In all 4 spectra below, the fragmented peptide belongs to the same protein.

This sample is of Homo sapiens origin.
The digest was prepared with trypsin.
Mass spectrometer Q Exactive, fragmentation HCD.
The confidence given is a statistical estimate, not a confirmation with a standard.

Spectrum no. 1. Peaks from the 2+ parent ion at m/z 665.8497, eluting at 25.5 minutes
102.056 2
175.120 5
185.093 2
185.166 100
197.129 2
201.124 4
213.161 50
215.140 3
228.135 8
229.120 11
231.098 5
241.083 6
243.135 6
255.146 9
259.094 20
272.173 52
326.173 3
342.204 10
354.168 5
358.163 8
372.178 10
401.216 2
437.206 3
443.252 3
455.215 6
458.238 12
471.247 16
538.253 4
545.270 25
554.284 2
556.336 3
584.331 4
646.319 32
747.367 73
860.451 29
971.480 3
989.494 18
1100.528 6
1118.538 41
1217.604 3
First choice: LVEELTTSGEPR
Assignment confidence: 99%
Runners-up: none
Matched peaks: 185.166 (a2), 747.367 (y7), 272.173 (y2), 213.161 (b2), 1118.538 (y10), 646.319 (y6), 860.451 (y8), 545.270 (y5), 259.094 (internal EE), 989.494 (y9), 471.247 (b4), 458.238 (y4), 229.120 (internal VE), 372.178 (internal EEL), 342.204 (b3), 255.146 (y2-NH3), 358.163 (internal VEE), 243.135 (internal EL), 241.083 (internal EE-H2O), 1100.528 (y10-H2O), 354.168 (internal EEL-H2O), 175.120 (y1), 231.098 (internal EE-CO), 584.331 (b5), 201.124 (internal VE-CO), 443.252 (a4), 215.140 (internal LT), 971.480 (y9-H2O), 1217.604 (y11), 556.336 (a5), 102.056 (Imm-E), 401.216 (y3), 197.129 (internal LT-H2O)

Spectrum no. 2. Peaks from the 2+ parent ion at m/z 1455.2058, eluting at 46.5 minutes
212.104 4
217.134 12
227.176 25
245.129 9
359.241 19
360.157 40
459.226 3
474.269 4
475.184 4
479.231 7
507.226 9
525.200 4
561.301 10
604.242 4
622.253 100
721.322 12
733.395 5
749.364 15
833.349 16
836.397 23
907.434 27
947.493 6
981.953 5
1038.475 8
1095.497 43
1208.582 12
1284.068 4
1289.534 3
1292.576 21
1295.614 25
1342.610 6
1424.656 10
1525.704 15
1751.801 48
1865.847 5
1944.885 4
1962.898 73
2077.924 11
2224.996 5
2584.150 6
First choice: LLVPFDFDPNPETESLGMASGMSDALR
Assignment confidence: 99%
Runners-up: none
Matched peaks: 622.253 (internal PFDFD), 1962.898 (y19), 1751.801 (y17), 1095.497 (y11), 360.157 (internal PFD), 907.434 (y9), 1295.614 (y13), 227.176 (b2), 836.397 (y8), 1292.576 (y24^2+), 359.241 (y3), 749.364 (y7), 1525.704 (y15), 217.134 (internal PF-CO), 1208.582 (y12), 2077.924 (y20), 561.301 (y5), 1424.656 (y14), 507.226 (internal PFDF), 245.129 (internal PF), 1038.475 (y10), 947.493 (b8), 2584.150 (y24), 2224.996 (y21), 981.953 (y19^2+), 1865.847 (y18), 1944.885 (y19-H2O), 1284.068 (y24-NH3^2+), 212.104 (internal PN), 474.269 (y4), 475.184 (internal DFDP), 525.200 (internal FDFD), 459.226 (internal VPFD)

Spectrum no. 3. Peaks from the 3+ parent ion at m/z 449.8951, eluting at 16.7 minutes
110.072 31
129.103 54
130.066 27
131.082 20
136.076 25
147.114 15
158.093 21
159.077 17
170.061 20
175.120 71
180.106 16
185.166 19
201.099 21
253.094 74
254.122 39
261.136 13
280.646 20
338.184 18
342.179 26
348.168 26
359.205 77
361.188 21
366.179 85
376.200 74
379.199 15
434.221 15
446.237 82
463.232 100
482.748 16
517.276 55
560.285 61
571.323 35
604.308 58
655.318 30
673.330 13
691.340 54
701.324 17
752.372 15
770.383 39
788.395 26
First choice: DHLPPPSSASPSR
Assignment confidence: 99%
Runners-up: none
Matched peaks: 463.232 (b4), 366.179 (b3), 446.237 (y4), 359.205 (y3), 253.094 (b2), 175.120 (y1), 560.285 (b5), 604.308 (y6), 517.276 (y5), 691.340 (y7), 770.383 (y8-H2O), 110.072 (Imm-H), 348.168 (b3-H2O), 342.179 (y3-NH3), 788.395 (y8), 158.093 (y1-NH3), 131.082 (internal SA-CO), 280.646 (b5^2+), 338.184 (a3), 159.077 (internal SA), 180.106 (y3^2+), 482.748 (y10-H2O^2+), 434.221 (y9-H2O^2+), 379.199 (internal PPPS), 673.330 (y7-H2O)

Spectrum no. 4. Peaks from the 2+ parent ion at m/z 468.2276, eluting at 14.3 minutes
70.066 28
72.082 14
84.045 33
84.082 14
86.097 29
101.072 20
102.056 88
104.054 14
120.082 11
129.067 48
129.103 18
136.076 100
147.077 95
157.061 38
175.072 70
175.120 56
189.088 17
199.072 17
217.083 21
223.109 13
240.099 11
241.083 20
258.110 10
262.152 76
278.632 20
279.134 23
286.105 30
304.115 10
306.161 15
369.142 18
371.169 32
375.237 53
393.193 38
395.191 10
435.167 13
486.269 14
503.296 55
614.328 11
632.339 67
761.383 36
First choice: SSEEQLSR
Assignment confidence: 99%
Runners-up: none
Matched peaks: 147.077 (a2), 102.056 (Imm-E), 262.152 (y2), 175.072 (b2), 632.339 (y5), 175.120 (y1), 503.296 (y4), 375.237 (y3), 157.061 (b2-H2O), 761.383 (y6), 84.045 (Imm-E-H2O), 286.105 (b3-H2O), 86.097 (Imm-L/I), 217.083 (internal SE), 101.072 (Imm-Q), 199.072 (internal SE-H2O), 189.088 (internal SE-CO), 486.269 (y4-NH3), 240.099 (internal EQ-H2O), 614.328 (y5-H2O), 304.115 (b3), 258.110 (internal EQ)

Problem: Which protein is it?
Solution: UV-stimulated scaffold protein A (UVSSA, Q2YD98).

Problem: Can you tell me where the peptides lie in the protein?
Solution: LVEELTTSGEPR (8-19), SSEEQLSR (34-41), LLVPFDFDPNPETESLGMASGMSDALR (202-228), DHLPPPSSASPSR (469-481).

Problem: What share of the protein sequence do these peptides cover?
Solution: 8% (60 of 709 residues).